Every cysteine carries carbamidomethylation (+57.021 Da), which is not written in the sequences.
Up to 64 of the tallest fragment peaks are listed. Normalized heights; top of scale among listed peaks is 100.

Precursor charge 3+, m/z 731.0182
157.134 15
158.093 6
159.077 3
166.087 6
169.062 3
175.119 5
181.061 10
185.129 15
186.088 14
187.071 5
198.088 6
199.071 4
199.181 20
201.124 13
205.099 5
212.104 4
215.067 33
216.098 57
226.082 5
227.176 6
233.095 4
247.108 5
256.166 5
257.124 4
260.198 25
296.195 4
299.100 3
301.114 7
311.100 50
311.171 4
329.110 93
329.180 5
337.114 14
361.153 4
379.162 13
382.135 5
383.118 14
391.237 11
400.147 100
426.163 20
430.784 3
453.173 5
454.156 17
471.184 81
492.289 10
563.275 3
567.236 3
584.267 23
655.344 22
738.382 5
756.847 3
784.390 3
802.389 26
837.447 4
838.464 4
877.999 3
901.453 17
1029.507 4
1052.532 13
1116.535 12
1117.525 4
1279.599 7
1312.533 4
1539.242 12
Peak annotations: y2 at 260.198, y3 at 391.237, y4 at 492.289, y5 at 655.344, y6 at 802.389, y7 at 901.453, y8 at 1029.507, y9 at 1116.535, y10 at 1279.599, b2 at 215.067, b3 at 329.110, b4 at 400.147, b5 at 471.184, b6 at 584.267, b8 at 784.390, y6-CH4SO at 738.382, b3-H2O at 311.100, b4-H2O at 382.135, b4-NH3 at 383.118, b5-H2O at 453.173, b5-NH3 at 454.156, b6-NH3 at 567.236, a2 at 187.071, a3 at 301.114, AL-CO internal at 157.134, AN-CO internal at 158.093, AL internal at 185.129, AN internal at 186.088, SQ-H2O internal at 198.088, LL-CO internal at 199.181, LS internal at 201.124, TM-CO internal at 205.099, SQ internal at 216.098, LL internal at 227.176, TM internal at 233.095, AAL internal at 256.166, ANA internal at 257.124, LSQ-H2O internal at 311.171, LSQ internal at 329.180, SQY-H2O internal at 361.153, SQY internal at 379.162
Match: [Formyl]-DANAALLSQYSQVM[Oxidation]YTMLK
Match probability: 0.85
PTMs: formylation on the N-terminus and oxidation on M14; Calculated mass: 2190.0337 Da; Mass error: -0.4 ppm; Intensity explained: 85%; Cleavages seen: 15 of 18; Protein match: Uncharacterized protein (SMACR_05559, A0A8S8ZTV1); Protein's organism: Sordaria macrospora; Observed mass: 2190.033 Da; Residues the ladder does not order: D1-A2, L7-S8, L18-K19

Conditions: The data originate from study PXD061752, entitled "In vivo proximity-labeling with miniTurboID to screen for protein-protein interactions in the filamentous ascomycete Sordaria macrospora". The biological material was derived from Sordaria macrospora. Sample conditions: material: mycelium, biotin affinity-enriched proteins; medium: Biomalt maize medium. The protease here was trypsin. Note that the instrument was Q Exactive HF. The peak lists were processed by MaxQuant, which moves fragments of known charge to their 1+ m/z.